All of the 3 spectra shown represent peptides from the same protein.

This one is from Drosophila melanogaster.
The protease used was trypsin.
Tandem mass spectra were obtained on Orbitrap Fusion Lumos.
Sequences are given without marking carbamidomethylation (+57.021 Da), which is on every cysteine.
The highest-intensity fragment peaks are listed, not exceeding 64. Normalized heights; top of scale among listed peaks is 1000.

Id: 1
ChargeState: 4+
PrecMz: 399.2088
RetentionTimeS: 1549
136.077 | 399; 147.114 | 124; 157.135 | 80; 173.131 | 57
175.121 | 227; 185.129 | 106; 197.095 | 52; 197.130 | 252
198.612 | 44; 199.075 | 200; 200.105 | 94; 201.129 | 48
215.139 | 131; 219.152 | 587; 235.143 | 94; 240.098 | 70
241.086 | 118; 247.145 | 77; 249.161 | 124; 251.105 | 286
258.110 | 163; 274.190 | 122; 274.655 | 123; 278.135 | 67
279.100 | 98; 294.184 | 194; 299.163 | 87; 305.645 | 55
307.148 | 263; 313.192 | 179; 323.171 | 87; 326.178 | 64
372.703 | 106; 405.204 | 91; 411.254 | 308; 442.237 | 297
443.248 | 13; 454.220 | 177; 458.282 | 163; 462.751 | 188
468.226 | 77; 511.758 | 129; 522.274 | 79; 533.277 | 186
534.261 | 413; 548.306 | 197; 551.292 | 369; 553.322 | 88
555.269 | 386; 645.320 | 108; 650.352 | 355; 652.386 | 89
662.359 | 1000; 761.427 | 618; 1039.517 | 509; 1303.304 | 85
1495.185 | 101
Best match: IAQELDYVNHHVR
Confidence: 99%
Peak labels:
136.077 → imm(Y)
157.135 → a2
175.121 → y1
185.129 → b2
200.105 → internal AQ
251.105 → internal DY-CO
258.110 → internal QE
274.190 → y2
274.655 → y4^2+
279.100 → internal DY
313.192 → b3
323.171 → y5-NH3^2+
372.703 → y6-NH3^2+
411.254 → y3
442.237 → b4
462.751 → y7^2+
511.758 → y8-NH3^2+
548.306 → y4
645.320 → y5-NH3
662.359 → y5
761.427 → y6
1039.517 → y8

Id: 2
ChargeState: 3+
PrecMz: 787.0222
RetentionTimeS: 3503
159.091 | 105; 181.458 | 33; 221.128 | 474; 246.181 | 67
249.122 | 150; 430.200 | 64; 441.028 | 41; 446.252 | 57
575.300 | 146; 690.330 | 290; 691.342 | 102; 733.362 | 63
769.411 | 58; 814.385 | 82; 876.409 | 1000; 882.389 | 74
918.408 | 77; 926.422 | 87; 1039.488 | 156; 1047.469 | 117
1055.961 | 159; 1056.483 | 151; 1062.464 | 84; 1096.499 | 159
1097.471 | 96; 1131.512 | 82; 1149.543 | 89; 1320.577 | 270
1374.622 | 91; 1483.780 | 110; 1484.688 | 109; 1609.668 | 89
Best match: TFFSIHDVDSNGYWDEAEVK
Confidence: 99%
Peak labels:
159.091 → imm(W)
221.128 → a2
246.181 → y2
249.122 → b2
430.200 → y7-NH3^2+
446.252 → y4
575.300 → y5
690.330 → y6
733.362 → b6
876.409 → y7
882.389 → y15^2+
1039.488 → y8
1047.469 → y18-NH3^2+
1055.961 → y18^2+
1096.499 → y9
1131.512 → b10-H2O
1149.543 → b10
1320.577 → b12
1609.668 → y14-NH3

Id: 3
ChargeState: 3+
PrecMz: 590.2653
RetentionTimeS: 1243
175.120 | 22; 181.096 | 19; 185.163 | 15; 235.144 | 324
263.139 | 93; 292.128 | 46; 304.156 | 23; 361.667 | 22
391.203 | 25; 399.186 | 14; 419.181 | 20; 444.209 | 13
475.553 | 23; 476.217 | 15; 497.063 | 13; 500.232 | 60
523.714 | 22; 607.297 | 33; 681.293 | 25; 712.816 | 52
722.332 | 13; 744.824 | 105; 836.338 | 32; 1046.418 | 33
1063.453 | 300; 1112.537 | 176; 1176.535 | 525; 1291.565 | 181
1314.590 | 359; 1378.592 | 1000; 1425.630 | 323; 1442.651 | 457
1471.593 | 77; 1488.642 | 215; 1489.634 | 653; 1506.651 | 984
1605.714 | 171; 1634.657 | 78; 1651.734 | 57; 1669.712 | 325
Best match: VYQSDLPEDDM(ox)RER
Confidence: 99%
Peak labels:
175.120 → y1
235.144 → a2
263.139 → b2
292.128 → internal YQ
361.667 → y5^2+
391.203 → b3
419.181 → y6^2+
444.209 → internal QSDL
523.714 → y8-NH3^2+
607.297 → y4
681.293 → y11-NH3^2+
722.332 → y5
744.824 → y12-H2O^2+
1046.418 → y8-NH3
1063.453 → y8
1112.537 → y9-CH4SO
1176.535 → y9
1291.565 → y10
1314.590 → y11-CH4SO
1378.592 → y11
1442.651 → y12-CH4SO
1488.642 → y12-H2O
1489.634 → y12-NH3
1506.651 → y12
1605.714 → y13-CH4SO
1669.712 → y13

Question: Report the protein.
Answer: Calcium binding EF-hand protein (NUCB1, O16124).

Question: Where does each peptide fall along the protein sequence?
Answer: IAQELDYVNHHVR (85-97), TFFSIHDVDSNGYWDEAEVK (242-261), VYQSDLPEDDMRER (271-284).

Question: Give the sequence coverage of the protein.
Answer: 8% of the protein: 47 of 569 residues.